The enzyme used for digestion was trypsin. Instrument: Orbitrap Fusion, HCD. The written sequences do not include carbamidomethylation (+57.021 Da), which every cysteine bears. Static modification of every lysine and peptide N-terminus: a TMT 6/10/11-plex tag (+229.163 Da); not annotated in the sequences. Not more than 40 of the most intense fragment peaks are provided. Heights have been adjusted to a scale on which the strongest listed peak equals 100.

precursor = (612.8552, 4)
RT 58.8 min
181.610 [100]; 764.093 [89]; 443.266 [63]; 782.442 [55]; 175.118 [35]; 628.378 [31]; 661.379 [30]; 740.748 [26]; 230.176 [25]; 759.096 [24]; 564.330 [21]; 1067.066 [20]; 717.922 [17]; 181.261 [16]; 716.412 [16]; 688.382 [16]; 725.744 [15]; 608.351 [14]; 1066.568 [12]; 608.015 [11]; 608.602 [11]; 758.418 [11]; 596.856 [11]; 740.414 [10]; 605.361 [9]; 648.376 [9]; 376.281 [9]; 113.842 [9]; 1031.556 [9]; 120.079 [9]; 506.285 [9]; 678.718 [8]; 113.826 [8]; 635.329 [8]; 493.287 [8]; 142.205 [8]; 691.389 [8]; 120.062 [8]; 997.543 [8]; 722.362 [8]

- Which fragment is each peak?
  {"175.12": "y(1)", "628.38": "y(6)", "443.27": "y(8)^2", "564.33": "y(10)^2", "605.36": "y(14)^3", "648.38": "y(15)^3", "691.39": "y(16)^3", "506.29": "b(2)", "635.33": "b(3)", "722.36": "b(4)", "596.86": "b(6)^2", "661.38": "b(7)^2", "717.92": "b(8)^2", "782.44": "b(9)^2", "1031.56": "b(14)^2", "725.74": "b(15)^3", "997.54": "y(9)-NH3", "608.35": "parent-H2O^4", "608.60": "parent-NH3^4", "120.08": "imm. F"}

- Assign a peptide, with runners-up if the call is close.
  - FEESLKEIETRPGSIVR, confident